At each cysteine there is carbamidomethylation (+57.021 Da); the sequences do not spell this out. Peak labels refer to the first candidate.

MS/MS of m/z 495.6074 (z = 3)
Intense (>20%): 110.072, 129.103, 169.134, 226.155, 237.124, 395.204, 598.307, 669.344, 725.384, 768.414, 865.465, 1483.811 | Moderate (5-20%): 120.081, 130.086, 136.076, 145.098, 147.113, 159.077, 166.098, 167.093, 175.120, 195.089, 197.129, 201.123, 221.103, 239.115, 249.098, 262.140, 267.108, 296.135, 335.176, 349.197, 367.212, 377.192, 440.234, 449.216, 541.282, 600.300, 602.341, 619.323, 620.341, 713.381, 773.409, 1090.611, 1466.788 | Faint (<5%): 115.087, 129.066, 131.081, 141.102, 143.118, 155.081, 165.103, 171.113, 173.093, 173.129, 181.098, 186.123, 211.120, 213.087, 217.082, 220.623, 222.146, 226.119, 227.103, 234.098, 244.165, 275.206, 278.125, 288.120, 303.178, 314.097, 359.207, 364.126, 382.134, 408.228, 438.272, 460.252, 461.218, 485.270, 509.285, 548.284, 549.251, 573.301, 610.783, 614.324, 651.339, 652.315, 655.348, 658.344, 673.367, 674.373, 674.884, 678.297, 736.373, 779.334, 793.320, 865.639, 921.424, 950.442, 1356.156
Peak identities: 175.120 -> y1 +R, 303.178 -> y3 +GA, 440.234 -> y4 +H, 220.623 -> y4^2+, 541.282 -> y5 +T, 598.307 -> y6 +G, 669.344 -> y7 +A, 335.176 -> y7^2+, 768.414 -> y8 +V, 865.465 -> y9 +P, 1090.611 -> y11 +PK, 674.373 -> y14^2+ +TGV, 239.115 -> b2 +HT, 296.135 -> b3 +G, 395.204 -> b4 +V, 359.207 -> b7^2+ +PKP, 262.140 -> y5-H2O^2+, 651.339 -> y7-H2O, 652.315 -> y7-NH3, 221.103 -> b2-H2O, 278.125 -> b3-H2O, 377.192 -> b4-H2O, 602.341 -> b6-H2O, 211.120 -> a2, 367.212 -> a4, 129.066 -> internal AG, 131.081 -> internal TG-CO, 143.118 -> internal VA-CO, 159.077 -> internal TG, 167.093 -> internal HG-CO, 169.134 -> internal VP-CO, 171.113 -> internal VA, 195.089 -> internal HG, 197.129 -> internal VP, 226.155 -> internal PK, 110.072 -> Imm-H
First choice: HTGVPKPVAGTHGAR (99%)
Mods: none | Calculated monoisotopic mass: 1483.8008 Da | Bonds covered: 12 of 14 | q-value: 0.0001

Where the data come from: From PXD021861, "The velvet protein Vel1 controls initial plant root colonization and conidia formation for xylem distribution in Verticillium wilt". The sample analysed here came from Verticillium dahliae JR2. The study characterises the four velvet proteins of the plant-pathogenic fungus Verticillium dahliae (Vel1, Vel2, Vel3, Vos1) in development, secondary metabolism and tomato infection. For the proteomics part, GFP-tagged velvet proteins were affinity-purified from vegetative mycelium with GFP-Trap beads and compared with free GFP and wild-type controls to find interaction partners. Conditions of this sample: strain: JR2; material: mycelium; medium: potato dextrose medium; time: 72 h growth; extract: GFP-Trap affinity pull-down. The peptides result from digestion with trypsin. The instrument was Q Exactive HF. Peaks come from MaxQuant's processed lists, in which most multiply charged fragments are given as 1+.